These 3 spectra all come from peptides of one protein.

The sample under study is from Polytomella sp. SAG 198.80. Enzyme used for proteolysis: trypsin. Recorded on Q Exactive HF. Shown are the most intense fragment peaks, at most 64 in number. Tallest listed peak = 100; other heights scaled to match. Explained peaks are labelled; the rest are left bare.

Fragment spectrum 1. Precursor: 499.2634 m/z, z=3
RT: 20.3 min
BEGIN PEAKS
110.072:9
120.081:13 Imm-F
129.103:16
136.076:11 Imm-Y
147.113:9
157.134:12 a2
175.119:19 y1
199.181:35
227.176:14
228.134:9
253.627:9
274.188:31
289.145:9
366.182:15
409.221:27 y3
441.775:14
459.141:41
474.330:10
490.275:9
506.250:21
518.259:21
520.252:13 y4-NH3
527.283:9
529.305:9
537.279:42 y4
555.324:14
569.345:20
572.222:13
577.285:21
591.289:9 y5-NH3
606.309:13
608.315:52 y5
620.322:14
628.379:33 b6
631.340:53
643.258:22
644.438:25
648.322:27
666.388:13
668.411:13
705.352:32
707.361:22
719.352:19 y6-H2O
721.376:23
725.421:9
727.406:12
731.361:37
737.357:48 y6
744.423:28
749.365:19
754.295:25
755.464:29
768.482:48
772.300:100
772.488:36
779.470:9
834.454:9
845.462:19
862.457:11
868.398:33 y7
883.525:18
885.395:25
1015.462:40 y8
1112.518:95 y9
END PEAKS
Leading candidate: ALAKPFMEAQAYR (0.99)

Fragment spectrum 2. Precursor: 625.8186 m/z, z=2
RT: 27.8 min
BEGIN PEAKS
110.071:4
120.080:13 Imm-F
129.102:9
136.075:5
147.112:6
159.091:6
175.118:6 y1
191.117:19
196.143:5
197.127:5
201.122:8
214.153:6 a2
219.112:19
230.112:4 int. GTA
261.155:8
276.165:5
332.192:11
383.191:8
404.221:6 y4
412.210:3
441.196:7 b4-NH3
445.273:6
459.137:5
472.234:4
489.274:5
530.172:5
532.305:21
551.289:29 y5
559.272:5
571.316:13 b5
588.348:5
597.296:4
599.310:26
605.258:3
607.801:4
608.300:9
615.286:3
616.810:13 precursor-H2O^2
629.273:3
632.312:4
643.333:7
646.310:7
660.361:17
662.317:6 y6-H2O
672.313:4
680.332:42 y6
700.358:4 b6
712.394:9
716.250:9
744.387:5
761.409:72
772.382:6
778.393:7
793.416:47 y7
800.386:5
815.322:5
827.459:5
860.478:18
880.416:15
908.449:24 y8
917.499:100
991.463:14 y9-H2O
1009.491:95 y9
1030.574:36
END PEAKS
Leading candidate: QLTDLEFGTAR (0.99)

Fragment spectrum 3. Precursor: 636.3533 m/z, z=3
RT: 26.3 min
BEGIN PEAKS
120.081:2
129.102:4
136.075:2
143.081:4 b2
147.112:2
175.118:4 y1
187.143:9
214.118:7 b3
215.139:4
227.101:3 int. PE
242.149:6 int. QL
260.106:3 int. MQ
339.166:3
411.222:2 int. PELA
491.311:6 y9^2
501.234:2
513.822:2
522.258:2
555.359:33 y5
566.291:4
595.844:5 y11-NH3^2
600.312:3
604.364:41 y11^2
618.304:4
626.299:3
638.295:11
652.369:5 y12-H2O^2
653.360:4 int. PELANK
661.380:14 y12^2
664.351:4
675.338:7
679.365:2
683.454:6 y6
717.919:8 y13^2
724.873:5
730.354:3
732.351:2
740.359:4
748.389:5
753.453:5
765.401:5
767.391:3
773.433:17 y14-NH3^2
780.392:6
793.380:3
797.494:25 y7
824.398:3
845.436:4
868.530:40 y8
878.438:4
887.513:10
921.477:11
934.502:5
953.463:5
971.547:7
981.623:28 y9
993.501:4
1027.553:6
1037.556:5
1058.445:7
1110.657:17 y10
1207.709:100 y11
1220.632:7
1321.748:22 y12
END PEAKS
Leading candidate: AAAMQLNPELANKPVLAR (0.99)

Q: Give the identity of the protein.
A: SAC domain-containing protein (PPAR00522_LOCUS1288, A0A7S0URE1, Polytomella parva).

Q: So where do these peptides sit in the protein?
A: AAAMQLNPELANKPVLAR (141-158), ALAKPFMEAQAYR (168-180), QLTDLEFGTAR (192-202).

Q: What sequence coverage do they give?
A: Of the 666 residues in the protein, the peptides cover 42, or 6%.